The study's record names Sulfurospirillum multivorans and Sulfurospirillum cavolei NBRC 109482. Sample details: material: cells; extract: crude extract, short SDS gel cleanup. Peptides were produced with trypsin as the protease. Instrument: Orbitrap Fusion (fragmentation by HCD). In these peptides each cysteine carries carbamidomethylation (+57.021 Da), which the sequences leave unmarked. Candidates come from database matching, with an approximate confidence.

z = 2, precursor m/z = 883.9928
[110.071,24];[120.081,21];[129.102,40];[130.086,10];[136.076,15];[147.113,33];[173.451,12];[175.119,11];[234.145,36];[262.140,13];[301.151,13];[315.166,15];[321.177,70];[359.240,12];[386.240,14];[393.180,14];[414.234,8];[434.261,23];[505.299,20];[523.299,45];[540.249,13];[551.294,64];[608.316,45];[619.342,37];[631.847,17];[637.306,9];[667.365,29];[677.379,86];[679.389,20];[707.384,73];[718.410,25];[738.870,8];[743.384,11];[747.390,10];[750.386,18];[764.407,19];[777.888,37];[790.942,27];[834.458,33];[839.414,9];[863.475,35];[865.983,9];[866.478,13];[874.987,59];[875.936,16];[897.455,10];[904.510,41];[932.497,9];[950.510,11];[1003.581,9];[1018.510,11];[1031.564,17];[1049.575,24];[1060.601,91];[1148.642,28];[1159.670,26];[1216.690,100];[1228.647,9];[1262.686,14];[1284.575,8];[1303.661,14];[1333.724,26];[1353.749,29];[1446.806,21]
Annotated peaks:
147.11	y1+
234.15	y2+
321.18	y3+
434.26	y4+
505.30	y5+
619.34	y6+
718.41	y7+
904.51	y9+
1003.58	y10+
1060.60	y11+
1159.67	y12+
1216.69	y13+
1353.75	y14+
677.38	y14++
790.94	y17++
834.46	y18++
301.15	b4+
414.23	b5+
551.29	b6+
608.32	b7+
707.38	b8+
764.41	b9+
863.48	b10+
950.51	b11+
1049.58	b12+
1148.64	b13+
1262.69	b14+
631.85	b14++
1333.72	b15+
667.37	b15++
1446.81	b16+
129.10	y1-H2O+
130.09	y1-NH3+
932.50	b11-H2O+
1031.56	b12-H2O+
386.24	a5+
523.30	a6+
679.39	a8+
874.99	precursor-H2O++
315.17	SGGL internal
110.07	immonium H
Best match: VSGGLHGVGVSVVNALSSK
Chance of being right: 99%
Calculated monoisotopic mass: 1765.9686 Da
Bond coverage: 17 of 18
Stretches of unproven order: none